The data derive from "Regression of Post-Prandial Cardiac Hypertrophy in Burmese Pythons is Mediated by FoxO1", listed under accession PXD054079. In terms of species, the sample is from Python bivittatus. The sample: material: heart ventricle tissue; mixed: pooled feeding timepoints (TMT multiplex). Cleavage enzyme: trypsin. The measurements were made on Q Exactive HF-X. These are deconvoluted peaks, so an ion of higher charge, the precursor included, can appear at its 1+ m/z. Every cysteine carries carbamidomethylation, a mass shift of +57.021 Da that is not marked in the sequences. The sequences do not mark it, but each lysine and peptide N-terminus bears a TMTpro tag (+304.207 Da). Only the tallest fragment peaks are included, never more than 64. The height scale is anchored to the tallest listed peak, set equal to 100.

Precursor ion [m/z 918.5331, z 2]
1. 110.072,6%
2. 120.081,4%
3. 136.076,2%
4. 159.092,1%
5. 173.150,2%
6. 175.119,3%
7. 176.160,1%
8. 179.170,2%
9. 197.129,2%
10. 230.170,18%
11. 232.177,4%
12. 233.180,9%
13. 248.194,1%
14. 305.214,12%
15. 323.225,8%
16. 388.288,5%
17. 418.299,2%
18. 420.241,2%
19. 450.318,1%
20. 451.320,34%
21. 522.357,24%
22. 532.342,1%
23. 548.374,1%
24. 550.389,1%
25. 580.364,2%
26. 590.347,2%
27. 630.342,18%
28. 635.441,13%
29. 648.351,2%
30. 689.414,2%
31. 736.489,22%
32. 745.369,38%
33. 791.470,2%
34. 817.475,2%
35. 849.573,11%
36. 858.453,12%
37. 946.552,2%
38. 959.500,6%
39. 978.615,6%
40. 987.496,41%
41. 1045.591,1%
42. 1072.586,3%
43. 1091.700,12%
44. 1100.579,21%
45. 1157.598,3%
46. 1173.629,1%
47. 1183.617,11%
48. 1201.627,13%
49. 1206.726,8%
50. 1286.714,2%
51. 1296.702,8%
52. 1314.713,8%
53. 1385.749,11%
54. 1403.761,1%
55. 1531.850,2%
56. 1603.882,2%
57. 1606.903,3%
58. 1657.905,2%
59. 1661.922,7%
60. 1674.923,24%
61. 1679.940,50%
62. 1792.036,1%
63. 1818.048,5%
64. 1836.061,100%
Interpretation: DID(-h2o)DLEITLAK
Confidence: 0.45
Alternative assignments: DID(-h2o)DLELTLAK - 0.45
Peak labels (best match): {"y1": 451.320, "y2": 522.357, "y3": 635.441, "y4": 736.489, "y5": 849.573, "y6": 978.615, "y7": 1091.700, "y8": 1206.726, "b1": 420.241, "b3": 630.342, "b4": 745.369, "b5": 858.453, "b6": 987.496, "b7": 1100.579, "b8": 1201.627, "b9": 1314.713, "b10": 1385.749, "y9-NH3": 1286.714, "b8-H2O": 1183.617, "b9-H2O": 1296.702, "a6": 959.500, "a7": 1072.586, "a8": 1173.629, "prec": 1836.061, "intact tag": 305.214}